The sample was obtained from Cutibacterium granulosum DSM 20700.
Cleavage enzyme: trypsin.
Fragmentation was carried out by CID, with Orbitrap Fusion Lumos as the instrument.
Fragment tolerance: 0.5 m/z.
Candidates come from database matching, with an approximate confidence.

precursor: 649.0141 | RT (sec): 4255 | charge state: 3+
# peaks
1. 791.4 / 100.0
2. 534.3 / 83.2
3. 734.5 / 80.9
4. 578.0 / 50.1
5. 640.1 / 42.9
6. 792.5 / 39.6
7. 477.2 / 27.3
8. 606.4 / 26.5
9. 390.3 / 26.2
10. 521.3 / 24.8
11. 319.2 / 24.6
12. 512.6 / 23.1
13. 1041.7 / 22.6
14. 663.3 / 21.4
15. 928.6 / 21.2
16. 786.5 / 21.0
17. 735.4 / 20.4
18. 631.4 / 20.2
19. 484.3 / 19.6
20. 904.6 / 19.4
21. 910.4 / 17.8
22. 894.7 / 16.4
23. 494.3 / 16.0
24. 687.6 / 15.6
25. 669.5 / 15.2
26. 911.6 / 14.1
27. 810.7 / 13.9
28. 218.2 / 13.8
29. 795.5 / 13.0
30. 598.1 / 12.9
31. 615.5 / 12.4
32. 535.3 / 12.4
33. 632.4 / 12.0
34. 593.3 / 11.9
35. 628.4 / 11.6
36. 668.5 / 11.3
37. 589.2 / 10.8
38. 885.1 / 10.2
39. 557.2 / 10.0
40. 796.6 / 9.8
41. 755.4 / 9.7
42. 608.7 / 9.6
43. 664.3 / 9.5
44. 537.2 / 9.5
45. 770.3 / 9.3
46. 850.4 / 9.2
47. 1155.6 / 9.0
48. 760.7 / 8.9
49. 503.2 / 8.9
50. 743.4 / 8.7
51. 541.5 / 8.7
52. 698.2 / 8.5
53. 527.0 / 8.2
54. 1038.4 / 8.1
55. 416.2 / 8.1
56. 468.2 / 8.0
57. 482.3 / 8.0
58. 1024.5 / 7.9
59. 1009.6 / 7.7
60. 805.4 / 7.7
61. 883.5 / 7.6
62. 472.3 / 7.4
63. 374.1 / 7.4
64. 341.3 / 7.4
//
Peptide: SASGADVVVAALIGAEGSATAK
Confidence: almost certain
Close rivals: n/a
Chemical formula: C82H141N23O31; Precursor error: +2.1 ppm; Matched intensity: 57%; Backbone bonds with an ion: 11 of 21; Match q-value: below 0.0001; Observed mass: 1944.020 Da; Order taken from the database: S1-A5, D6-A11, A21-K22
Annotated peaks:
y(2): 218.2
y(3): 319.2
b(5): 374.1
y(4): 390.3
b(6)-NH3: 472.3
y(5): 477.2
b(12)^2: 521.3
y(6): 534.3
y(6) iso1: 535.3
b(13)^2: 578.0
b(14)^2: 606.4
y(7): 663.3
y(7) iso1: 664.3
b(8)-H2O: 669.5
y(8): 734.5
y(8) iso1: 735.4
b(9) or y(17)^2: 786.5
y(9): 791.4
y(9) iso1: 792.5
y(10): 904.6
b(11): 928.6
b(12): 1041.7